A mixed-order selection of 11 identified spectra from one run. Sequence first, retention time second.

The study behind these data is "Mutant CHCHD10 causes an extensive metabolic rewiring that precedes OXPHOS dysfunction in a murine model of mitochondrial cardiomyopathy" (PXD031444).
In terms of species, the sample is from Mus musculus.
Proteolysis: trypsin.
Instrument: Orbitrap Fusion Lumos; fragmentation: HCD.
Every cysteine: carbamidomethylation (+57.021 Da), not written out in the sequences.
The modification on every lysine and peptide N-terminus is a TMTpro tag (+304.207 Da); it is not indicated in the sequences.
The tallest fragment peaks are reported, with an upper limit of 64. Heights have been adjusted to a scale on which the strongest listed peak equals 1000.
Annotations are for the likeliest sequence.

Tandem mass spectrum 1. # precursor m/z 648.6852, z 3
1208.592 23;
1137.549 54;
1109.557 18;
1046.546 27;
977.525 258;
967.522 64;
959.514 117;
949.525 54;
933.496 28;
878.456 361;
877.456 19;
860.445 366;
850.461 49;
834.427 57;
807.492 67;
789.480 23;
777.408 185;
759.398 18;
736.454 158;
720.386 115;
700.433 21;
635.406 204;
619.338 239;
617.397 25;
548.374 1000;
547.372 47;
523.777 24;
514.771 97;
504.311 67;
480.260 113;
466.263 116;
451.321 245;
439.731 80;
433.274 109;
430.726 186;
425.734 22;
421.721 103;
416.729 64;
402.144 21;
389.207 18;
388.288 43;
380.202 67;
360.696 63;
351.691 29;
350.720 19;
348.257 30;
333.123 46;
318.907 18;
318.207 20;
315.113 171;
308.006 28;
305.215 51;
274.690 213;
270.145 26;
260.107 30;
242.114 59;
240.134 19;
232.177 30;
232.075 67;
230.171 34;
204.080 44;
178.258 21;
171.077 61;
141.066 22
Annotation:
| m/z | ion |
|---|---|
| 204.08 | internal CA-CO |
| 232.08 | internal CA |
| 260.11 | internal VC |
| 274.69 | y2²⁺ |
| 305.22 | intact tag |
| 315.11 | internal CAT-H2O |
| 318.21 | y3²⁺ |
| 333.12 | internal CAT |
| 433.27 | b1 |
| 451.32 | y1 |
| 504.31 | b2 |
| 548.37 | y2 |
| 617.40 | y3-H2O |
| 619.34 | b3 |
| 635.41 | y3 |
| 720.39 | b4 |
| 736.45 | y4 |
| 759.40 | b5-H2O |
| 777.41 | b5 |
| 789.48 | y5-H2O |
| 807.49 | y5 |
| 850.46 | a6 |
| 860.45 | b6-H2O |
| 878.46 | b6 |
| 949.53 | a7 |
| 959.51 | b7-H2O |
| 967.52 | y6 |
| 977.53 | b7 |
| 1109.56 | a8 |
| 1137.55 | b8 |
| 1208.59 | b9 |
Plausible peptides:
- QADTGTVCATSPK	very high, 99%
RT: 26.2 min

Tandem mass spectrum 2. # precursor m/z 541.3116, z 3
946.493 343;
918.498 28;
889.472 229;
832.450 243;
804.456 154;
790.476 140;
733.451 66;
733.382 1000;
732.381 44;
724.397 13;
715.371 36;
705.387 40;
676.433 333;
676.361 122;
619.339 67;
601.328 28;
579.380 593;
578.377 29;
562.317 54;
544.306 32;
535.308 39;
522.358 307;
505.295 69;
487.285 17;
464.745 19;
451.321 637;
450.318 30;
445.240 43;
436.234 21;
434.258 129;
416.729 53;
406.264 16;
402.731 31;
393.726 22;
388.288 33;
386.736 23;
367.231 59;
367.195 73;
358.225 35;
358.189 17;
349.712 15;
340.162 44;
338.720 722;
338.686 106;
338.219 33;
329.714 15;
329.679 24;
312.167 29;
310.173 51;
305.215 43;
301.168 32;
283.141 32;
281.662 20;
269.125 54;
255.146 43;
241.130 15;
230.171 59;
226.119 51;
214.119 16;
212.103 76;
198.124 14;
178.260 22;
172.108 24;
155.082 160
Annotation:
| m/z | ion |
|---|---|
| 155.08 | internal GP |
| 212.10 | internal GGP |
| 214.12 | internal GGV |
| 226.12 | internal PGA |
| 269.13 | internal GGPG |
| 283.14 | internal GPGA |
| 305.22 | intact tag |
| 338.72 | y4²⁺ |
| 367.23 | y5²⁺ |
| 406.26 | a1 |
| 434.26 | b1 |
| 451.32 | y1 |
| 487.29 | b2-H2O |
| 505.30 | b2 |
| 522.36 | y2 |
| 535.31 | precursor-H2O³⁺ |
| 544.31 | b3-H2O |
| 562.32 | b3 |
| 579.38 | y3 |
| 601.33 | b4-H2O |
| 619.34 | b4 |
| 676.36 | b5 |
| 676.43 | y4 |
| 705.39 | a6 |
| 715.37 | b6-H2O |
| 733.38 | b6 |
| 733.45 | y5 |
| 790.48 | y6 |
| 804.46 | a7 |
| 832.45 | b7 |
| 889.47 | b8 |
| 918.50 | a9 |
| 946.49 | b9 |
Plausible peptides:
- EAGGGGVGGPGAK	very high, 99%
RT: 22.0 min

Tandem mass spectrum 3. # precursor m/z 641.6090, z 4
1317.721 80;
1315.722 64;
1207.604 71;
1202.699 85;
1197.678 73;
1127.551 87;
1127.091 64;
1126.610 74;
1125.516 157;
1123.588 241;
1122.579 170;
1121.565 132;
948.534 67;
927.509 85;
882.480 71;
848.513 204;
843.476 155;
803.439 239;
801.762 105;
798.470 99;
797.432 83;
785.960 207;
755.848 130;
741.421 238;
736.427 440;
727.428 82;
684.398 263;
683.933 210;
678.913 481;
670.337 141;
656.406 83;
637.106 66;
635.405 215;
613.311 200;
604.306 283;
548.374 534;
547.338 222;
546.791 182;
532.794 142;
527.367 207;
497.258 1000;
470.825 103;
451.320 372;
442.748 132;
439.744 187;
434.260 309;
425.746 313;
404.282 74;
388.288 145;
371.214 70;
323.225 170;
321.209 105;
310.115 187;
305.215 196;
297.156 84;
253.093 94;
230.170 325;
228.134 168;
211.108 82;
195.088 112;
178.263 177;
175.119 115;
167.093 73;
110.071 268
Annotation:
| m/z | ion |
|---|---|
| 110.07 | imm(H) |
| 167.09 | internal HG-CO |
| 195.09 | internal HG |
| 253.09 | internal HD |
| 305.22 | intact tag |
| 310.12 | internal GHD |
| 371.21 | b4²⁺ |
| 434.26 | b1 |
| 439.74 | b5²⁺ |
| 451.32 | y1 |
| 470.83 | y3²⁺ |
| 497.26 | b6²⁺ |
| 527.37 | y4²⁺ |
| 546.79 | b7²⁺ |
| 547.34 | b2 |
| 604.31 | b8²⁺ |
| 637.11 | precursor-H2O⁴⁺ |
| 656.41 | a3 |
| 678.91 | y7²⁺ |
| 684.40 | b3 |
| 736.43 | y8²⁺ |
| 741.42 | b4 |
| 755.85 | b11²⁺ |
| 785.96 | y9²⁺ |
| 843.48 | y10²⁺ |
| 1207.60 | b8 |
Plausible peptides:
- EIHGHDVDGMDLGKK	very high, 99%
RT: 37.3 min

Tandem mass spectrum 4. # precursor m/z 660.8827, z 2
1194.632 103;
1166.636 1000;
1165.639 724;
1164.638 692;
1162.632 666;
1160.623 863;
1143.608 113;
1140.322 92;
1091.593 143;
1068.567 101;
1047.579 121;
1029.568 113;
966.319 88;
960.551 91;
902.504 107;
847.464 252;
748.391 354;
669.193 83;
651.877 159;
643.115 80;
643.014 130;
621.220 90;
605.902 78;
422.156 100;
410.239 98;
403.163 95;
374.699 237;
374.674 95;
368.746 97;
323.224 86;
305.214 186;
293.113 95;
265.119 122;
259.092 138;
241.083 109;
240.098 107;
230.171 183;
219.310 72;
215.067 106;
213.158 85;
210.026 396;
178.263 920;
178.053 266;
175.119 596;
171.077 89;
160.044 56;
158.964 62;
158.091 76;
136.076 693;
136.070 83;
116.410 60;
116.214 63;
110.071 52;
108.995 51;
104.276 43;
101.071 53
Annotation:
| m/z | ion |
|---|---|
| 158.09 | y1-NH3 |
| 175.12 | y1 |
| 305.21 | intact tag |
| 651.88 | precursor-H2O²⁺ |
| 748.39 | b4 |
| 847.46 | b5 |
| 902.50 | y8 |
| 960.55 | b6 |
| 1029.57 | b7-H2O |
| 1047.58 | b7 |
Plausible peptides:
- NTNNVISVR	very high, 99%
RT: 28.1 min

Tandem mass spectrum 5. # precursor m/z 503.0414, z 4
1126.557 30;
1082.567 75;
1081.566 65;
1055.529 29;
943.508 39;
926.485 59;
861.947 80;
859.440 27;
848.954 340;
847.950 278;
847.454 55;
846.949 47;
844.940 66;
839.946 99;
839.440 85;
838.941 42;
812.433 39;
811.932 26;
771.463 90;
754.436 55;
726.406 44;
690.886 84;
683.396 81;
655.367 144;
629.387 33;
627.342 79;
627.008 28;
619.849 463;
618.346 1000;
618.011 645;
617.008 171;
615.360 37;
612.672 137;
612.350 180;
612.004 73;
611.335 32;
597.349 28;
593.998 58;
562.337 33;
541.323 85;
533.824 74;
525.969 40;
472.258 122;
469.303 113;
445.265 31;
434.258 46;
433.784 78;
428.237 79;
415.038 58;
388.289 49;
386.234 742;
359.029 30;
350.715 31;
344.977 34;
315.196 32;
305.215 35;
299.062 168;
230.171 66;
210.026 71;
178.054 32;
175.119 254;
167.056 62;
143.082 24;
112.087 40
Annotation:
| m/z | ion |
|---|---|
| 112.09 | imm(R-NH3) |
| 143.08 | internal AA |
| 175.12 | y1 |
| 305.22 | intact tag |
| 315.20 | y5²⁺ |
| 350.72 | y6²⁺ |
| 386.23 | y7²⁺ |
| 428.24 | y3-NH3 |
| 433.78 | b2²⁺ |
| 434.26 | b1 |
| 445.27 | y3 |
| 469.30 | b3²⁺ |
| 472.26 | y9²⁺ |
| 525.97 | y12³⁺ |
| 533.82 | b4²⁺ |
| 541.32 | y4-NH3 |
| 562.34 | b5²⁺ |
| 611.34 | b6-NH3²⁺ |
| 612.35 | b12³⁺ |
| 619.85 | b6²⁺ |
| 629.39 | y5 |
| 655.37 | b7²⁺ |
| 683.40 | y6-NH3 |
| 690.89 | b8²⁺ |
| 726.41 | b9²⁺ |
| 754.44 | y7-NH3 |
| 771.46 | y7 |
| 926.49 | y9-NH3 |
| 943.51 | y9 |
| 1055.53 | y10-NH3 |
| 1126.56 | y11-NH3 |
Plausible peptides:
- EKAEGDAAALNRR	very high, 99%
RT: 19.8 min

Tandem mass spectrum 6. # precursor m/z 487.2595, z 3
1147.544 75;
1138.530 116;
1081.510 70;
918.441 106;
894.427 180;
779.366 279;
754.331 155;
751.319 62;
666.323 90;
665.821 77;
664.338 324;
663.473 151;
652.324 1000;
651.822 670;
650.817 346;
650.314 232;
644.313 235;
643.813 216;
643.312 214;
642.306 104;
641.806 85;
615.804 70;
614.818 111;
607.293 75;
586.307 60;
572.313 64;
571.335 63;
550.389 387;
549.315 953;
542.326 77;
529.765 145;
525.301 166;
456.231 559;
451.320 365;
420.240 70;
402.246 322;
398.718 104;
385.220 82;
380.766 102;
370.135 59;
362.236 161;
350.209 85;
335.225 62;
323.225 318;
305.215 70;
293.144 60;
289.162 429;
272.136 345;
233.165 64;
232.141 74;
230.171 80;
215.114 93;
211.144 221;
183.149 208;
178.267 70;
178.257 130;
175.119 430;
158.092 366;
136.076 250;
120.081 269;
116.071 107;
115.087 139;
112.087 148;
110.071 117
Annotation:
| m/z | ion |
|---|---|
| 112.09 | imm(R-NH3) |
| 120.08 | imm(F) |
| 136.08 | imm(Y) |
| 158.09 | y1-NH3 |
| 175.12 | y1 |
| 215.11 | y2-NH3 |
| 232.14 | y2 |
| 272.14 | y3-NH3 |
| 289.16 | y3 |
| 305.22 | intact tag |
| 362.24 | b1 |
| 385.22 | y4-NH3 |
| 398.72 | b4²⁺ |
| 402.25 | y4 |
| 456.23 | b5²⁺ |
| 525.30 | b2 |
| 529.77 | b6²⁺ |
| 549.32 | y5 |
| 586.31 | b7²⁺ |
| 614.82 | b8²⁺ |
| 664.34 | y6 |
| 779.37 | y7 |
| 894.43 | b5-NH3 |
| 918.44 | y8-NH3 |
| 1081.51 | y9-NH3 |
Plausible peptides:
- GYRDDFLGGR	very high, 99%
RT: 35.7 min

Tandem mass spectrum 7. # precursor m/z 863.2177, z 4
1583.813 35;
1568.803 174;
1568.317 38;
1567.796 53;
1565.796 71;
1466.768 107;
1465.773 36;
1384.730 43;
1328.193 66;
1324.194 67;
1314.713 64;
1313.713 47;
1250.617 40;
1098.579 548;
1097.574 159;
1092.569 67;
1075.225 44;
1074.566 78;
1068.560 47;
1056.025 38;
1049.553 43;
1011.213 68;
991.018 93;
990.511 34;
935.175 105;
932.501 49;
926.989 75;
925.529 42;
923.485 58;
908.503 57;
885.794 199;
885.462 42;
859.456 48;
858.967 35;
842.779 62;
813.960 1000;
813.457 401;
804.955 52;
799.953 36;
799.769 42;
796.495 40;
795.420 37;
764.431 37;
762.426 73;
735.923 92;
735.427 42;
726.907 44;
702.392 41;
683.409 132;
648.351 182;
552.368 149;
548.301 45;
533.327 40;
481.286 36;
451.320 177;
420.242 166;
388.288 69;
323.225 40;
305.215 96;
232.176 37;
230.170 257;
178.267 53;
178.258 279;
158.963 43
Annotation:
| m/z | ion |
|---|---|
| 305.22 | intact tag |
| 420.24 | b1 |
| 451.32 | y1 |
| 533.33 | b2 |
| 552.37 | y2 |
| 648.35 | b3 |
| 683.41 | y3 |
| 726.91 | b7-NH3²⁺ |
| 735.43 | b7²⁺ |
| 735.92 | y9²⁺ |
| 795.42 | b4 |
| 796.50 | y4 |
| 799.95 | b8²⁺ |
| 858.97 | precursor-NH3⁴⁺ |
| 885.46 | b16³⁺ |
| 908.50 | b5 |
| 925.53 | y5 |
| 990.51 | b11²⁺ |
| 991.02 | y13²⁺ |
| 1068.56 | b12²⁺ |
| 1314.71 | y8 |
Plausible peptides:
- DIDFLKEEEHDRFLEEIMTK	very high, 99%
RT: 87.8 min

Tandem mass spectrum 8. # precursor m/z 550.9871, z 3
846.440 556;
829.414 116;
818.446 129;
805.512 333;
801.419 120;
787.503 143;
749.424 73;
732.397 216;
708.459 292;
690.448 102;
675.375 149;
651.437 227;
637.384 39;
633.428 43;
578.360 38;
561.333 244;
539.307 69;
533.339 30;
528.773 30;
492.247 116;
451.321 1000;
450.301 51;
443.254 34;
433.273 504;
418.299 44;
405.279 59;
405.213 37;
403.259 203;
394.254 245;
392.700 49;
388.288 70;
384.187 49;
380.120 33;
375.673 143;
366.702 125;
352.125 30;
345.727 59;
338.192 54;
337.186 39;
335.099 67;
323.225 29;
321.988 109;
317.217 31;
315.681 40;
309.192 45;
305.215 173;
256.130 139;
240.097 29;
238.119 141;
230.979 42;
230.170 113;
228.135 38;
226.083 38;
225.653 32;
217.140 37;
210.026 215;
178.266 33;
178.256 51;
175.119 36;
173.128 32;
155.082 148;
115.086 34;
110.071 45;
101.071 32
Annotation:
| m/z | ion |
|---|---|
| 101.07 | imm(Q) |
| 155.08 | internal PG |
| 238.12 | internal PGT-H2O |
| 256.13 | internal PGT |
| 305.22 | intact tag |
| 317.22 | y3-H2O²⁺ |
| 345.73 | y4-H2O²⁺ |
| 394.25 | y5-H2O²⁺ |
| 403.26 | y5²⁺ |
| 405.28 | a1 |
| 433.27 | b1 |
| 451.32 | y1 |
| 533.34 | a2 |
| 561.33 | b2 |
| 633.43 | y3-H2O |
| 651.44 | y3 |
| 675.38 | b3 |
| 690.45 | y4-H2O |
| 708.46 | y4 |
| 732.40 | b4 |
| 787.50 | y5-H2O |
| 805.51 | y5 |
| 818.45 | a5 |
| 829.41 | b5-NH3 |
| 846.44 | b5 |
Plausible peptides:
- QQNGNPGTVK	very high, 99%
RT: 18.6 min

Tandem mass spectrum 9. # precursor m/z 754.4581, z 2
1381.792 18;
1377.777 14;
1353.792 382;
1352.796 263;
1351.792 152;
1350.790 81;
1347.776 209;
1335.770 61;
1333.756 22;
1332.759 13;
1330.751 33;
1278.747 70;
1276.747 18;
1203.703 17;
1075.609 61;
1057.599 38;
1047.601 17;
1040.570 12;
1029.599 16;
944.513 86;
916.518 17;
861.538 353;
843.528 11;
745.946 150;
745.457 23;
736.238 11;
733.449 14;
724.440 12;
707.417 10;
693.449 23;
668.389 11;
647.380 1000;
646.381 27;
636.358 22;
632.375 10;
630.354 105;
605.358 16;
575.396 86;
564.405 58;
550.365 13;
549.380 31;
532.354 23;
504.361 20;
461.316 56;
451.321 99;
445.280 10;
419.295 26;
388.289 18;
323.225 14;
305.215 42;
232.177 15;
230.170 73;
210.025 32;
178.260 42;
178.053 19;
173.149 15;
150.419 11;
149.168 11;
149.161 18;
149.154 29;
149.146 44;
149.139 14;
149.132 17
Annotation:
| m/z | ion |
|---|---|
| 305.22 | intact tag |
| 451.32 | y1 |
| 461.32 | b1 |
| 504.36 | a2 |
| 532.35 | b2 |
| 564.41 | y2 |
| 630.35 | b3-NH3 |
| 647.38 | b3 |
| 693.45 | y3 |
| 745.46 | precursor-H2O²⁺ |
| 745.95 | precursor-NH3²⁺ |
| 843.53 | y5-H2O |
| 861.54 | y5 |
| 916.52 | a6 |
| 944.51 | b6 |
| 1029.60 | y7-H2O |
| 1040.57 | b7-NH3 |
| 1047.60 | y7 |
| 1057.60 | b7 |
Plausible peptides:
- RADPAELK	very high, 99%
RT: 27.2 min

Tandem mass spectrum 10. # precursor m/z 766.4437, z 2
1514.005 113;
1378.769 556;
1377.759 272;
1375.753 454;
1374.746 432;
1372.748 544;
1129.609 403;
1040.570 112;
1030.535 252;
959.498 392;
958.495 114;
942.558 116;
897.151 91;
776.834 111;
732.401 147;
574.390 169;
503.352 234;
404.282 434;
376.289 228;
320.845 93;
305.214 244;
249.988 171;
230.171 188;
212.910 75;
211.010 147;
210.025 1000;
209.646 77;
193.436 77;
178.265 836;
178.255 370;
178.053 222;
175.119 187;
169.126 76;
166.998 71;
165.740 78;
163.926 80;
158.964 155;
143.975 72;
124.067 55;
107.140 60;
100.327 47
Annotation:
| m/z | ion |
|---|---|
| 175.12 | y1 |
| 305.21 | intact tag |
| 376.29 | a1 |
| 404.28 | b1 |
| 503.35 | b2 |
| 574.39 | b3 |
| 732.40 | y7 |
| 942.56 | b7 |
| 958.50 | y9 |
Plausible peptides:
- VVAPEAAQTSVR	very high, 99%
RT: 32.6 min

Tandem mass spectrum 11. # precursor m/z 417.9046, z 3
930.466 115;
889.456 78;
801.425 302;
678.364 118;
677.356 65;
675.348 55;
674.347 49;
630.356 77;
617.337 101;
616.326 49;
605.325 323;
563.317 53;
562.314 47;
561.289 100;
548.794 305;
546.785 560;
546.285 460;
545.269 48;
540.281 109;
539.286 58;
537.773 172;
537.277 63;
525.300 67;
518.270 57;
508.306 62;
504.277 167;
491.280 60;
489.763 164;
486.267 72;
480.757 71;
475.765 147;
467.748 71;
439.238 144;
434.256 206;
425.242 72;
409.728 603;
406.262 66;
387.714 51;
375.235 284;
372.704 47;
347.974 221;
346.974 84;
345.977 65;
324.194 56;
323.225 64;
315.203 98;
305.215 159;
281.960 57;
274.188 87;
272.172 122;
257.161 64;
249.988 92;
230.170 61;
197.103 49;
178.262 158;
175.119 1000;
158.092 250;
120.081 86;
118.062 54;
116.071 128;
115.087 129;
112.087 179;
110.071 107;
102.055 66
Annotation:
| m/z | ion |
|---|---|
| 102.06 | imm(E) |
| 112.09 | imm(R-NH3) |
| 158.09 | y1-NH3 |
| 175.12 | y1 |
| 257.16 | y2-NH3 |
| 274.19 | y2 |
| 305.22 | intact tag |
| 324.19 | b3²⁺ |
| 372.70 | y6-NH3²⁺ |
| 375.24 | y3 |
| 406.26 | a1 |
| 409.73 | y7²⁺ |
| 434.26 | b1 |
| 439.24 | b5²⁺ |
| 480.76 | b6-H2O²⁺ |
| 486.27 | y4-H2O |
| 489.76 | b6²⁺ |
| 491.28 | b2 |
| 504.28 | y4 |
| 605.33 | y5 |
| 630.36 | b3-NH3 |
| 801.43 | y7-NH3 |
Plausible peptides:
- EGRTETVR	very high, 99%
RT: 9.6 min